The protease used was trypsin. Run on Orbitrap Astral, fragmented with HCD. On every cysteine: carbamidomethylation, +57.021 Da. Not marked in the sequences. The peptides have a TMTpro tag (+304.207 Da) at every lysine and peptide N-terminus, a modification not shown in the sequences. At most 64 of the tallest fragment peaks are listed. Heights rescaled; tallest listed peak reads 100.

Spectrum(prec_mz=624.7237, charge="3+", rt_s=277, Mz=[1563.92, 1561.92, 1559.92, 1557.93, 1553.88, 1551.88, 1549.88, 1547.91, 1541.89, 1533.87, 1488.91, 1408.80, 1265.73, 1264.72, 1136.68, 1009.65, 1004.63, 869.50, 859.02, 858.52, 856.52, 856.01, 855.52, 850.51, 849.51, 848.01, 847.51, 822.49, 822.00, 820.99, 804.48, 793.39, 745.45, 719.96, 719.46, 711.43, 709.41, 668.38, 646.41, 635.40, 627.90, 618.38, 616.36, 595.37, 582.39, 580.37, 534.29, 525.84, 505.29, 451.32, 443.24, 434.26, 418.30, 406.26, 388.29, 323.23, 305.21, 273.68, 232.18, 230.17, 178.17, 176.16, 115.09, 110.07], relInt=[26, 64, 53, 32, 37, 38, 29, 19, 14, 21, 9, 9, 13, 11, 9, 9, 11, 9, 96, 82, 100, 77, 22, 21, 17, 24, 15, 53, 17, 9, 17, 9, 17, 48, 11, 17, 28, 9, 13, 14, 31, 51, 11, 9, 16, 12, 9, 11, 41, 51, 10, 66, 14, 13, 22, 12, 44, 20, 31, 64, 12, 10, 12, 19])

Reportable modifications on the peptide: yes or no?
Nope.

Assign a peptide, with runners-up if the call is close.
1. EALKLEEK, probability 99%

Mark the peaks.
434.26: b1+ | 822.49: y4+ | 451.32: y1+ | 618.38: b3+ | 719.96: y7++ | 305.21: cleaved tag | 505.29: b2+ | 627.90: y5++ | 709.41: y3+ | 804.48: y4-H2O+ | 711.43: b7++ | 582.39: b5++ | 406.26: a1+ | 580.37: y2+ | 525.84: b4++

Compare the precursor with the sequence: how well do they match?
Expected m/z 624.7256; deviation -3.0 ppm.

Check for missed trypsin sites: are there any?
It contains 1, located after K4.

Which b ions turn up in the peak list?
b1, b2, b3, b4, b5 and b7.

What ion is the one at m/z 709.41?
The peak at m/z 709.41 is the ion y3+, which here means the last 3 residues (EEK), charge 1+.